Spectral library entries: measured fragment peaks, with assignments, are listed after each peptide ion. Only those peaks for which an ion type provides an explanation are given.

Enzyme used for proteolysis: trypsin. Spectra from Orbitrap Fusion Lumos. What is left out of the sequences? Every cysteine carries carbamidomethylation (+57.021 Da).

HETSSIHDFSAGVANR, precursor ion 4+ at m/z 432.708
175.119	161	y1
239.114	69	a2
249.098	38	b2-H2O
253.093	77	HD internal
267.109	180	b2
272.136	78	y2-NH3
289.162	138	y2
343.173	68	y3-NH3
360.200	881	y3
459.268	118	y4
516.290	218	y5
524.212	52	b5-H2O
542.222	42	b5
627.307	56	a6
637.294	161	b6-H2O
655.303	185	b6
792.364	243	b7
907.388	999	b8
1026.466	149	a9
1054.460	184	b9
1113.499	38	a10
1123.482	559	b10-H2O
1141.491	198	b10
1194.515	87	b11-H2O
1251.543	34	b12-H2O
1269.547	76	b12
Probability correct: 99%

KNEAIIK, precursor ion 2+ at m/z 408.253
101.107	55	a1
129.102	999	y1-H2O
130.086	573	y1-NH3
147.113	747	y1
201.087	63	EA internal
216.098	41	NE-CO internal
226.118	127	b2-NH3
242.186	58	y2-H2O
243.145	66	b2
244.092	383	NE internal
260.197	374	y2
297.119	79	NEA-H2O internal
314.171	115	EAI internal
315.130	843	NEA internal
354.178	44	b3-H2O
355.162	109	b3-NH3
372.187	79	b3
373.282	159	y3
426.198	275	b4-NH3
428.214	389	NEAI internal
443.224	148	b4
444.319	155	y4
528.314	154	a5
538.298	47	b5-H2O
539.282	250	b5-NH3
556.308	345	b5
573.356	174	y5
641.397	77	a6
652.367	82	b6-NH3
669.391	47	b6
670.379	102	y6-NH3
687.402	690	y6
815.502	204	prec
Probability correct: 99%